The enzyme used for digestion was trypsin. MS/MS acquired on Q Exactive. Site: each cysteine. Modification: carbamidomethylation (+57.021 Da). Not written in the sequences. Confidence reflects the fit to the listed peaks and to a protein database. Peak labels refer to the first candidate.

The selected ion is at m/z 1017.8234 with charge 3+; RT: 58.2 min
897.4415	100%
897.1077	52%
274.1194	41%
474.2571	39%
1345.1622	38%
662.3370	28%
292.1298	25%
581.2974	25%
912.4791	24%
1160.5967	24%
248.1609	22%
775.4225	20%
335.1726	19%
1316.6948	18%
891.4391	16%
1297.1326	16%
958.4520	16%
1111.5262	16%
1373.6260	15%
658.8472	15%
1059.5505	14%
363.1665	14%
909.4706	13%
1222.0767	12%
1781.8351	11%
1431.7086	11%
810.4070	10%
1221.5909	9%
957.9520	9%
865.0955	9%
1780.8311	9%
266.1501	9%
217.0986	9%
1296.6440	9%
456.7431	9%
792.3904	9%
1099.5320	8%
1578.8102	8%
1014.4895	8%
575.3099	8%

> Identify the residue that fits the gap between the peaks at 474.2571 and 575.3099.
Gap 101.0528: threonine (T), residue mass 101.0477.

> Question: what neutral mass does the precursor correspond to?
Computed: 3050.448 Da. Method: (m/z − 1.00728) × 3.

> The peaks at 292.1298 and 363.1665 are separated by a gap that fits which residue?
The separation is 71.0367, consistent with alanine (A) at residue mass 71.0371.

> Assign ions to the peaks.
y2 +TK = 248.16 | y4 +PE = 474.26 | y5 +T = 575.31 | y6 +S = 662.34 | y7 +I = 775.42 | y8 +H = 912.48 | y8++ = 456.74 | y9 +F = 1059.55 | y10 +T = 1160.60 | y12 +GV = 1316.69 | y12++ = 658.85 | y13 +D = 1431.71 | y16 +SDF = 1780.83 | y25++ = 1345.16 | b3 +FSG = 292.13 | b4 +A = 363.17 | b2-H2O = 217.10 | b3-H2O = 274.12 | a4 = 335.17 | internal-APP = 266.15 | internal-PPASID = 581.30 | y16 iso1 = 1781.84

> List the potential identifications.
FSGAPPASIDQTVSDFDGVTFHISTPETK (prob. 99%)